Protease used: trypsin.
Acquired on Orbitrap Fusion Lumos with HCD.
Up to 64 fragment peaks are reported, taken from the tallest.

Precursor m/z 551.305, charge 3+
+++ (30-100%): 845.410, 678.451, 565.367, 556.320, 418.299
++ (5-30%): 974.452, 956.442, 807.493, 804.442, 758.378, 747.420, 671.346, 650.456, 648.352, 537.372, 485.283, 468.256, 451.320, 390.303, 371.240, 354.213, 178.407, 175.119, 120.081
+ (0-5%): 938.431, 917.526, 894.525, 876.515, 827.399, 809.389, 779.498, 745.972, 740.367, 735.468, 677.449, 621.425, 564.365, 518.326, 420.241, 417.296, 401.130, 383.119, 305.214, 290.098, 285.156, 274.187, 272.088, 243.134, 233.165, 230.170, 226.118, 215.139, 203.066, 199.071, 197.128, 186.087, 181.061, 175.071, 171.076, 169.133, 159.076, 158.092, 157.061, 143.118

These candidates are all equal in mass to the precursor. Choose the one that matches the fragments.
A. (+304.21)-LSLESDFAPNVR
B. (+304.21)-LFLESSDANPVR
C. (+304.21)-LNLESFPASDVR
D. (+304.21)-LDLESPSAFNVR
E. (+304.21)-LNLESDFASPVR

Option B.

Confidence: 0.99
Assigned peaks: b2 = 565.367 | b1 = 418.299 | b3 = 678.451 | y5 = 556.320 | y8 = 845.410 | y3 = 371.240 | y6 = 671.346 | y7 = 758.378 | b4 = 807.493 | y4 = 485.283 | y9 = 974.452 | y3-17 = 354.213 | F immonium = 120.081 | y1 = 175.119 | y9-18 = 956.442 | a2 = 537.372 | a3 = 650.456 | a1 = 390.303 | y4-17 = 468.256 | intact tag = 305.214 | int. SSD-18 = 272.088 | int. LE = 243.134 | b5-18 = 876.515 | int. SS-18 = 157.061 | int. PV-28 = 169.133 | y1-17 = 158.092 | y8-18 = 827.399 | int. LE-28 = 215.139 | y2 = 274.187 | b5 = 894.525 | a4 = 779.498 | int. SSD = 290.098 | int. PV = 197.128 | y7-18 = 740.367 | int. AN = 186.087 | int. SS = 175.071 | int. SD = 203.066
Likely interfering peptide: (+304.21)-DLDVGINAVK(+304.21)/3 at m/z 551.33, with y1 = 451.320 | y3 = 621.425 | b3 = 648.352 | y4 = 735.468 | b4 = 747.420 | b5 = 804.442 | b6 = 917.526